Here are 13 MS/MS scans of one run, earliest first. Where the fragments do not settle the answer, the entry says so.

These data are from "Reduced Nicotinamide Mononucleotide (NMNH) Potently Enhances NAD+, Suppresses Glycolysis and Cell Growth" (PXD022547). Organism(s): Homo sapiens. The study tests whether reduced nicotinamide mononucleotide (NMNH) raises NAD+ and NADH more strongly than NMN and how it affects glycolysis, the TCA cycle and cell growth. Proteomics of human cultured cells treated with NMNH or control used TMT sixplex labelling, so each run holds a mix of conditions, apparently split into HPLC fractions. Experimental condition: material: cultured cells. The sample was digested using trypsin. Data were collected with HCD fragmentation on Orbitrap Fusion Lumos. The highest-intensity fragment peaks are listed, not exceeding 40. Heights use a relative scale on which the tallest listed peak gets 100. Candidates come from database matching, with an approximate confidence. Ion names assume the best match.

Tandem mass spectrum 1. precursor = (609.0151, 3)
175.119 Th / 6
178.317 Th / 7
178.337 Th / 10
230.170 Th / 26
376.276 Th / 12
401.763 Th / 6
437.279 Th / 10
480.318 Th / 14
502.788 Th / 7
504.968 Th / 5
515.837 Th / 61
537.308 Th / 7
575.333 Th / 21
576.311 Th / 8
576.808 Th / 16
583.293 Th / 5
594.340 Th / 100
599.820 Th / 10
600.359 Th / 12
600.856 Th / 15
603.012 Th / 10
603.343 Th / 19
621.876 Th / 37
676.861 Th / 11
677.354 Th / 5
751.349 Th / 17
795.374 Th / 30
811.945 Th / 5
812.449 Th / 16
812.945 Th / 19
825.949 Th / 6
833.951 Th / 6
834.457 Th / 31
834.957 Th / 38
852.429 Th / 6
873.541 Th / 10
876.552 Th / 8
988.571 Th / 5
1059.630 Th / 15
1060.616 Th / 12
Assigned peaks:
376.276 y1
480.318 y4²⁺
515.837 y5²⁺
621.876 y7²⁺
504.968 y9³⁺
575.333 y11³⁺
583.293 b5
795.374 b7
603.012 parent-H2O³⁺
603.343 parent-NH3³⁺
230.170 whole tag
Proposed peptides:
* TPNNRPDAPK(tmt)EK(tmt) (prob. 75%)
* other (prob. 25%)

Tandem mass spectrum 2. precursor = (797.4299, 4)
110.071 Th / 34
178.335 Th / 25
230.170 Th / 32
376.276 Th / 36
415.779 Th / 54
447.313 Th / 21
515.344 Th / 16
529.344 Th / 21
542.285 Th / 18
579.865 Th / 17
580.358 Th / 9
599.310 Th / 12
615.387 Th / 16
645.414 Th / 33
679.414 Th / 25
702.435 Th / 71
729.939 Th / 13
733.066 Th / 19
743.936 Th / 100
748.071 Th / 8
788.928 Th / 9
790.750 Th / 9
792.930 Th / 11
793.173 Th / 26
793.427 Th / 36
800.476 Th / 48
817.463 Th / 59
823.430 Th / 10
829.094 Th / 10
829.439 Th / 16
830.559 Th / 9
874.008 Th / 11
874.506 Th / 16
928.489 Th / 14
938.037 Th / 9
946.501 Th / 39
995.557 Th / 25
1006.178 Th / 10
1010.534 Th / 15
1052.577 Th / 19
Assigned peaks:
376.276 y1
447.313 y2
645.414 y4
702.435 y5
817.463 y6
946.501 y7
542.285 y8²⁺
599.310 y9²⁺
415.779 b3²⁺
529.344 b5²⁺
579.865 b6²⁺
615.387 b7²⁺
679.414 b8²⁺
743.936 b9²⁺
800.476 b10²⁺
874.008 b11²⁺
938.037 b12²⁺
995.557 b13²⁺
1052.577 b14²⁺
790.750 b16³⁺
829.094 b17³⁺
928.489 y7-H2O
792.930 parent-H2O⁴⁺
793.173 parent-NH3⁴⁺
110.071 imm(H)
230.170 whole tag
793.427 parent-NH3⁴⁺ iso1
874.506 b11²⁺ iso1
Proposed peptides:
* (tmt)-KK(tmt)DQVTAQEIFQDNHEDGPTAK(tmt) (prob. 95%)
Molecular formula: C130[13C]12H227N34[15N]3O45 | Matched intensity: 84%

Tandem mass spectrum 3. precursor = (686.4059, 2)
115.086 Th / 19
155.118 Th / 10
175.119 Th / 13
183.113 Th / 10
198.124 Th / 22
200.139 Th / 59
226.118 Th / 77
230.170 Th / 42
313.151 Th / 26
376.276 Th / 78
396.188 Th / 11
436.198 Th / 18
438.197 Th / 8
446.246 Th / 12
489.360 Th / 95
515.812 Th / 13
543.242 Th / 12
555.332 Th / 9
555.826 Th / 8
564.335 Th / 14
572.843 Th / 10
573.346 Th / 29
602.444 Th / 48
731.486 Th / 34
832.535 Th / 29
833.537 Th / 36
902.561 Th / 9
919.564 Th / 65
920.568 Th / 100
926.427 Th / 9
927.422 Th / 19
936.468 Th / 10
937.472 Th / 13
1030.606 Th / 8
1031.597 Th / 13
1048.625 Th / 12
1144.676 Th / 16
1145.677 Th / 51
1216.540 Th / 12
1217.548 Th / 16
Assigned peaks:
376.276 y1
489.360 y2
602.444 y3
731.486 y4
832.535 y5
919.564 y6
1144.676 y8
572.843 y8²⁺
1030.606 y7-NH3
564.335 y8-NH3²⁺
200.139 a2
198.124 internal PQ-CO
226.118 internal PQ
313.151 internal PQS
543.242 internal PQSTE
230.170 whole tag
Proposed peptides:
* NIPQSTEILK(tmt) (prob. 99%)
Molecular formula: C58[13C]4H107N14[15N]O19 | Matched intensity: 58%

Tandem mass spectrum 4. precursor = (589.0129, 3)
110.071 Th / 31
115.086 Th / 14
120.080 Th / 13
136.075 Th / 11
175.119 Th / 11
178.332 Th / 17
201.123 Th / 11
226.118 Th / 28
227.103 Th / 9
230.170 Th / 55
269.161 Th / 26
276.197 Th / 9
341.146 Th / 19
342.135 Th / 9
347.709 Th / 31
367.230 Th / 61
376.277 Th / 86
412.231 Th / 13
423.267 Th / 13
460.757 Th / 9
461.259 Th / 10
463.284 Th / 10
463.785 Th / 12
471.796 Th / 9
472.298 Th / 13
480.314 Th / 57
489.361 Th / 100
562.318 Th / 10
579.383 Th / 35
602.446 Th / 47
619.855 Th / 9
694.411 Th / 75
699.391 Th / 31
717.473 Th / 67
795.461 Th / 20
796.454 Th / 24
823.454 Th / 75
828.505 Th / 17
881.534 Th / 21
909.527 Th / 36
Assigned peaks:
376.277 y1
489.361 y2
602.446 y3
717.473 y4
423.267 y5²⁺
471.796 y6²⁺
367.230 b1
480.314 b2
579.383 b3
694.411 b4
347.709 b4²⁺
823.454 b5
412.231 b5²⁺
460.757 b6²⁺
828.505 y5-NH3
463.284 y6-NH3²⁺
795.461 a5
226.118 internal PQ
227.103 internal EP
341.146 internal PQN(deam)
110.071 imm(H)
230.170 whole tag
461.259 b6²⁺ iso1
Proposed peptides:
* (tmt)-HLVDEPQN(deam)LIK(tmt) (prob. 99%)
Molecular formula: C74[13C]8H135N17[15N]2O23 | Matched intensity: 76%

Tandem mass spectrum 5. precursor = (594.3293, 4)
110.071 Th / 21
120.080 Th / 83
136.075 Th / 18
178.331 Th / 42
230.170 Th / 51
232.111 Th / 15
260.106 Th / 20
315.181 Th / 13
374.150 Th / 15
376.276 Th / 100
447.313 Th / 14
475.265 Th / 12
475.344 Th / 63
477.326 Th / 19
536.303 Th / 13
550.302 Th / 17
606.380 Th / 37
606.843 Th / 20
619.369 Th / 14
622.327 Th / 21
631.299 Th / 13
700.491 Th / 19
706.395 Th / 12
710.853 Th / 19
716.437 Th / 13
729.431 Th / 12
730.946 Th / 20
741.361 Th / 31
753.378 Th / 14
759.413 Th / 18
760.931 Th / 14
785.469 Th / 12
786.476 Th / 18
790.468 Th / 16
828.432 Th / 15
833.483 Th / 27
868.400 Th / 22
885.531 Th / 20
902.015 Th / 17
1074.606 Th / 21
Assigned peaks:
376.276 y1
475.344 y2
606.380 y3
1074.606 y7
716.437 y8²⁺
833.483 y10²⁺
902.015 y11²⁺
260.106 b2
828.432 b12²⁺
232.111 a2
374.150 internal C(cam)VN
110.071 imm(H)
120.080 imm(F)
230.170 whole tag
Proposed peptides:
* VC(cam)VNVHSFK(tmt)PEELMVK(tmt) (prob. 99%)
Molecular formula: C101[13C]8H178N24[15N]2O28S2 | Matched intensity: 52%

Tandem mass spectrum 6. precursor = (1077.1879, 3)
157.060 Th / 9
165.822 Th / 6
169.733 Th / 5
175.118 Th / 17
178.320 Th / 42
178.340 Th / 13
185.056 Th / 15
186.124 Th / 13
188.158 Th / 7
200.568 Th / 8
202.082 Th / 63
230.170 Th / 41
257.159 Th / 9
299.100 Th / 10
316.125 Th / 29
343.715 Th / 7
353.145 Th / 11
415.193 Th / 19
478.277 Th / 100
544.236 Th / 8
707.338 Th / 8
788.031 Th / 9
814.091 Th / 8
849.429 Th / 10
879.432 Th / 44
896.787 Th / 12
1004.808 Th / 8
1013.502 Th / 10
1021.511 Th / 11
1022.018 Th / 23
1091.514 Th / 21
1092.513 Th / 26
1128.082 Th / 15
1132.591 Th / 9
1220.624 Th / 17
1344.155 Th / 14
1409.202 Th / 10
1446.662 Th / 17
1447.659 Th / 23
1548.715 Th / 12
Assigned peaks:
175.118 y1
478.277 y4
879.432 y8
1091.514 y10
1446.662 y14
1021.511 y17²⁺
1220.624 y20²⁺
202.082 b2
316.125 b3
415.193 b4
544.236 b5
257.159 y2-NH3
185.056 b2-NH3
299.100 b3-NH3
230.170 whole tag
1022.018 y17²⁺ iso1
1092.513 y10 iso1
1447.659 y14 iso1
Proposed peptides:
* SNNVEMDWVLK(tmt)HTGPNSPDTANDGFVR (prob. 90%)
Molecular formula: C136[13C]4H214N39[15N]O46S | Matched intensity: 67%

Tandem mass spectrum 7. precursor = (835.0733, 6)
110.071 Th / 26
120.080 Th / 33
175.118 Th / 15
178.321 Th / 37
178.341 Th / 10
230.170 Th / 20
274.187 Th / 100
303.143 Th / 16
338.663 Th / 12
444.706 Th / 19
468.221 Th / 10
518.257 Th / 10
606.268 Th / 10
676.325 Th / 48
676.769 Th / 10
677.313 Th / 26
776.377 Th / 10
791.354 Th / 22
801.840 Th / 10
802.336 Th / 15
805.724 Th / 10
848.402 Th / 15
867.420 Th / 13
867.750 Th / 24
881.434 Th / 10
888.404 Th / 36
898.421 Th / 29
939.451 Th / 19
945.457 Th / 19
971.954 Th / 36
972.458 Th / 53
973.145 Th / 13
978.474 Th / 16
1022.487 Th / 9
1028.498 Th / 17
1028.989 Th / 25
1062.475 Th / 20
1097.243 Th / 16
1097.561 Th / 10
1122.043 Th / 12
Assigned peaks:
175.118 y1
274.187 y2
518.257 y4
676.325 y6
338.663 y6²⁺
791.354 y7
888.404 y8
444.706 y8²⁺
1062.475 y10
898.421 y14²⁺
971.954 y15²⁺
1028.498 y16²⁺
468.221 b4-H2O
606.268 b5-NH3
303.143 b5-H2O²⁺
801.840 b14-NH3²⁺
110.071 imm(H)
120.080 imm(F)
230.170 whole tag
802.336 b14-NH3²⁺ iso1
972.458 y15²⁺ iso1
Proposed peptides:
* QQTQHAVEGDC(cam)DIHVLK(tmt)QDGQFSVLFTK(tmt)C(cam)DSSPDSAEDVR (prob. 90%)
Molecular formula: C206[13C]8H336N58[15N]2O74S2 | Matched intensity: 65%

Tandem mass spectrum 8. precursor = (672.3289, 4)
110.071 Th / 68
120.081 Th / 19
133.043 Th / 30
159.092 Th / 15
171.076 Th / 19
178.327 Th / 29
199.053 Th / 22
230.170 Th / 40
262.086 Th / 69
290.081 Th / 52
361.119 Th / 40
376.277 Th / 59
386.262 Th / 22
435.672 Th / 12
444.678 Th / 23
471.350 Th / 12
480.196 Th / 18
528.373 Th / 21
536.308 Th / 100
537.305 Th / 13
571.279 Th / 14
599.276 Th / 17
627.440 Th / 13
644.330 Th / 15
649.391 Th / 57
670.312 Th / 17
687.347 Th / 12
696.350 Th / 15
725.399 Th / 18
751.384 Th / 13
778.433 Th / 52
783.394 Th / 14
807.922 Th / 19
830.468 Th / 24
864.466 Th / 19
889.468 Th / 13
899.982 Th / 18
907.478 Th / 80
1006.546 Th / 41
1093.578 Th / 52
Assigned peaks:
376.277 y1
536.308 y2
649.391 y3
778.433 y4
907.478 y5
1006.546 y6
1093.578 y7
644.330 y9²⁺
751.384 y11²⁺
807.922 y12²⁺
864.466 y13²⁺
899.982 y14²⁺
290.081 b2
361.119 b3
444.678 b7²⁺
480.196 b8²⁺
889.468 y5-H2O
435.672 b7-H2O²⁺
133.043 a1
262.086 a2
110.071 imm(H)
120.081 imm(F)
159.092 imm(W)
230.170 whole tag
Proposed peptides:
* C(cam)EAFGWHAIIVDGHSVEELC(cam)K(tmt) (prob. 99%)
Molecular formula: C116[13C]4H181N30[15N]O35S2 | Matched intensity: 76%

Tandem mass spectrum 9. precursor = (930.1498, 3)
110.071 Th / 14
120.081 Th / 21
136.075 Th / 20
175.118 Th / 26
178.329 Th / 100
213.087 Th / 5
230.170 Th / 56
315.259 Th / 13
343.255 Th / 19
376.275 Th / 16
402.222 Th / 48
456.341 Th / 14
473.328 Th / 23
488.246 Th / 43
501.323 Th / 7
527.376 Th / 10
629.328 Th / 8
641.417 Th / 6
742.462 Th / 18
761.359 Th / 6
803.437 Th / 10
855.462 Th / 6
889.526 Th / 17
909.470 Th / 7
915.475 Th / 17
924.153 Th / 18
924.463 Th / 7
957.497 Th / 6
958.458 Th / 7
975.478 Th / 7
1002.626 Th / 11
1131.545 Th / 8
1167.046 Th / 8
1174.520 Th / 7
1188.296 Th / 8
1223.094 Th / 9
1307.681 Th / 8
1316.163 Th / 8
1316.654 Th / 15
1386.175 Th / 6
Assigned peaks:
175.118 y1
803.437 y6
402.222 y6²⁺
975.478 y8
488.246 y8²⁺
761.359 y13²⁺
1223.094 y21²⁺
343.255 b1
456.341 b2
527.376 b3
641.417 b4
742.462 b5
889.526 b6
1002.626 b7
958.458 y8-NH3
1174.520 y10-NH3
315.259 a1
924.153 parent-NH3³⁺
120.081 imm(F)
136.075 imm(Y)
230.170 whole tag
Proposed peptides:
* (tmt)-ILANTFITYTTQTDGDTRELER at M+1 (prob. 99%)
Molecular formula: C118[13C]4H196N31[15N]O42 | Matched intensity: 58%

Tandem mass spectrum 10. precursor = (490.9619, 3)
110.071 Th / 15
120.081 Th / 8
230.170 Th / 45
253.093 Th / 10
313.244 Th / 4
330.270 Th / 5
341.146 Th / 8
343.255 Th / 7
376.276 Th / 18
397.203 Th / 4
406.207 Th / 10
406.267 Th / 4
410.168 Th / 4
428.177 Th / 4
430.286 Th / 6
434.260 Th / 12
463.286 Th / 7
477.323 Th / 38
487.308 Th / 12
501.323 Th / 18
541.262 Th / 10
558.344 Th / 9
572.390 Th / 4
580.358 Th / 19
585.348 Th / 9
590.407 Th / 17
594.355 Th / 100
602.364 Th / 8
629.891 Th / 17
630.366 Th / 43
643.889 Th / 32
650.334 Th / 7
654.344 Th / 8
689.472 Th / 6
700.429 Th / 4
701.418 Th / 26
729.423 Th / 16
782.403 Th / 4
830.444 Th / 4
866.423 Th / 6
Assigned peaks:
376.276 y1
477.323 y2
590.407 y3
689.472 y4
428.177 b5
541.262 b6
654.344 b7
782.403 b8
410.168 b5-H2O
341.146 internal PGAD
230.170 whole tag
Proposed peptides:
* SPGADLLQVLTK(tmt) (prob. 99%)
Molecular formula: C63[13C]4H116N15[15N]O20 | Matched intensity: 27%

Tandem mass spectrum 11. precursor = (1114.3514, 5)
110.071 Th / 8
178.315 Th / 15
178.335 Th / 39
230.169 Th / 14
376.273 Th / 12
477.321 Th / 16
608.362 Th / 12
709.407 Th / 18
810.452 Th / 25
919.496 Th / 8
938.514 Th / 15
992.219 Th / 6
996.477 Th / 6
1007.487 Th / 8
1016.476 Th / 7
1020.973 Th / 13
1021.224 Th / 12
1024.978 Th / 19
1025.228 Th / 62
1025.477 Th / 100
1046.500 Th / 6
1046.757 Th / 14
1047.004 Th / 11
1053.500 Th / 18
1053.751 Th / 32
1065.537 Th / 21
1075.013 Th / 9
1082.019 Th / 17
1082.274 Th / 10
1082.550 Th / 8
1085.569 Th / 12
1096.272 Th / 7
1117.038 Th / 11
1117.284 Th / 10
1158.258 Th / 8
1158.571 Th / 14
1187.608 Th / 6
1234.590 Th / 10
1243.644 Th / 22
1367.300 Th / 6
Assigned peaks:
376.273 y1
477.321 y2
608.362 y3
709.407 y4
810.452 y5
938.514 y6
1085.569 y7
1243.644 y9
110.071 imm(H)
230.169 whole tag
Proposed peptides:
* (tmt)-ISLNSLC(cam)YGDMDK(tmt)TIK(tmt)VEC(cam)YDYDNDGSHDLIGTFQTTMTK(tmt) at M+2 (prob. 40%)
* (tmt)-ISLN(deam)SLC(cam)YGDMDK(tmt)TIK(tmt)VEC(cam)YDYDNDGSHDLIGTFQTTMTK(tmt) at M+1 (prob. 10%)
* (tmt)-ISLNSLC(cam)YGDMDK(tmt)TIK(tmt)VEC(cam)YDYDN(deam)DGSHDLIGTFQTTMTK(tmt) at M+1 (prob. 5%)
* other (prob. 45%)

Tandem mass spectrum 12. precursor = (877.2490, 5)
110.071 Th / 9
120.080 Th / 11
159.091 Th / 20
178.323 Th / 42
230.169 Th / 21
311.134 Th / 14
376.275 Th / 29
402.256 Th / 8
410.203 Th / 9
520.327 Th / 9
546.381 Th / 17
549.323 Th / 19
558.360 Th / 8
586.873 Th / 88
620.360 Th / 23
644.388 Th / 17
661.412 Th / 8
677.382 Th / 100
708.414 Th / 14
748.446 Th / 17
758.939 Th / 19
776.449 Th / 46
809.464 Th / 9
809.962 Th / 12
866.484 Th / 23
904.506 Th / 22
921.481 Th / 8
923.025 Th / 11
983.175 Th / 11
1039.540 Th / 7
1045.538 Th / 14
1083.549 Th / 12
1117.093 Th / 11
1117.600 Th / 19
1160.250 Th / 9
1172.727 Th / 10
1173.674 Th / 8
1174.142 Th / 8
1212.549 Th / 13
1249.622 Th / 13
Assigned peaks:
376.275 y1
546.381 y3
661.412 y4
558.360 y6²⁺
586.873 y7²⁺
644.388 y8²⁺
708.414 y9²⁺
758.939 y10²⁺
809.464 y11²⁺
866.484 y12²⁺
923.025 y13²⁺
1117.093 y16²⁺
402.256 b2
549.323 b3
620.360 b4
677.382 b5
776.449 b6
904.506 b7
1249.622 b10
1212.549 b19²⁺
110.071 imm(H)
120.080 imm(F)
159.091 imm(W)
230.169 whole tag
809.962 y11²⁺ iso1
1117.600 y16²⁺ iso1
Proposed peptides:
* (tmt)-ATFAGVQTEDWGQFMHIC(cam)DIINTTQDGPK(tmt)DAVK(tmt) at M+1 (prob. 99%)
Molecular formula: C185[13C]12H305N46[15N]3O59S2 | Matched intensity: 77%

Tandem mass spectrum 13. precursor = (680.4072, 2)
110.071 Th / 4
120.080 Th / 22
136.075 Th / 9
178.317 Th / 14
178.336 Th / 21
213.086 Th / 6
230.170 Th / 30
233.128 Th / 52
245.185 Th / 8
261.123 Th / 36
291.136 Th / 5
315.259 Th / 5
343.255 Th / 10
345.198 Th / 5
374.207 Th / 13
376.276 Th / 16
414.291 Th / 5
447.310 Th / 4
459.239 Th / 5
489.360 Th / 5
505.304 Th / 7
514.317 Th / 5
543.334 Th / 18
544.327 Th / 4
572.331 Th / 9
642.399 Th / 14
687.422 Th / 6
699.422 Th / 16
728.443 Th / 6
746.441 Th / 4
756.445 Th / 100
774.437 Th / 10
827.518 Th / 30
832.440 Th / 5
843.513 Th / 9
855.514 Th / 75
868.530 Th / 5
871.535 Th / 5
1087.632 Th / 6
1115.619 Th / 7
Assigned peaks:
245.185 y2
505.304 y4
343.255 b1
414.291 b2
543.334 b3
642.399 b4
699.422 b5
756.445 b6
855.514 b7
1115.619 b9
315.259 a1
827.518 a7
1087.632 a9
233.128 internal PY-CO
261.123 internal PY
374.207 internal PYL
136.075 imm(Y)
230.170 whole tag
Proposed peptides:
* (tmt)-IAEVGGVPYLL (prob. 99%)
Molecular formula: C62[13C]4H107N12[15N]O17 | Matched intensity: 72% | Peptide ends: one end was not made by the enzyme